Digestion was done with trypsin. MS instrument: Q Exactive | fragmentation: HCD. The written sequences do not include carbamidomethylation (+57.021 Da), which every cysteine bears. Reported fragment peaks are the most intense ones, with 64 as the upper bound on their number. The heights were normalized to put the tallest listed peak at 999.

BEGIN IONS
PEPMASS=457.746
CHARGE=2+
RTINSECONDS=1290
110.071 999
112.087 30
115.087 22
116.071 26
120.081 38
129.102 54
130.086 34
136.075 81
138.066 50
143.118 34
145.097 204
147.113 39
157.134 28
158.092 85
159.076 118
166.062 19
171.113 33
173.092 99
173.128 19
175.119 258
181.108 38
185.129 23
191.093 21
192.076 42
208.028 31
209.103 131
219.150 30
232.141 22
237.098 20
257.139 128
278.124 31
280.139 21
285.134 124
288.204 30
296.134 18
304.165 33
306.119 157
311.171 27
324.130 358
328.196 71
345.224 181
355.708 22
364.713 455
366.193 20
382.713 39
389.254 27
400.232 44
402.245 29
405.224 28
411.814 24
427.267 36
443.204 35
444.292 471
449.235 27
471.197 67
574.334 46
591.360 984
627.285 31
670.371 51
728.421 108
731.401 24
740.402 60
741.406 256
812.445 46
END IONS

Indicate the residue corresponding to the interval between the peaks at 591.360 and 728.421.
Gap 137.061: histidine (H), residue mass 137.059.

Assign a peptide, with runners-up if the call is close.
DAHFVGIR [0.99]

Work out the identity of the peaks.
110.071 is imm. H, 112.087 is imm. R-17, 120.081 is imm. F, 143.118 is internal GI-28, 158.092 is y1-17, 159.076 is a2, 171.113 is internal GI, 175.119 is y1, 181.108 is internal AH-28, 209.103 is internal AH, 257.139 is internal HF-28, 285.134 is internal HF, 288.204 is y2, 296.134 is a3, 304.165 is internal FVG, 306.119 is b3-18, 324.130 is b3, 328.196 is y3-17, 345.224 is y3, 364.713 is y6^2, 400.232 is y7^2, 427.267 is y4-17, 443.204 is a4, 444.292 is y4, 449.235 is parent-17^2, 471.197 is b4, 574.334 is y5-17, 591.360 is y5, 627.285 is b6, 728.421 is y6

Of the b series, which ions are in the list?
b3, b4 and b6.

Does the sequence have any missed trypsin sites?
The peptide contains none.